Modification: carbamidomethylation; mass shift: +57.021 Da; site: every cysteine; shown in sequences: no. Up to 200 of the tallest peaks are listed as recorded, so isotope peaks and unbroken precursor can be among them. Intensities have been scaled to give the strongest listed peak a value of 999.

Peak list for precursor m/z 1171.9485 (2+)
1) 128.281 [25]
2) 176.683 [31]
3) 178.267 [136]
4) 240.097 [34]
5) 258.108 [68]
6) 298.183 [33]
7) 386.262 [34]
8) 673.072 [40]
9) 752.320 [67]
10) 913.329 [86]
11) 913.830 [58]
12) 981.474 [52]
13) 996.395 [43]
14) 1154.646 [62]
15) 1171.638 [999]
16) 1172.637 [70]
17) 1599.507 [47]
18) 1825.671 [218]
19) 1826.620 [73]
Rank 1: SSTLEPEDEDDEEDEDTMTR, probability 0.60
Peak labels: 258.11 -> b3-H2O+; 752.32 -> y6+; 913.33 -> y15++; 913.83 -> y15++ isotope; 996.40 -> y8+; 1825.67 -> y15+

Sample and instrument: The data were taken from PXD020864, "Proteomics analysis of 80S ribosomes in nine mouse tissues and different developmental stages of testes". Taxonomy: Mus musculus. Digestion: trypsin. Instrument used: Orbitrap Fusion Lumos. Fragmentation used: HCD.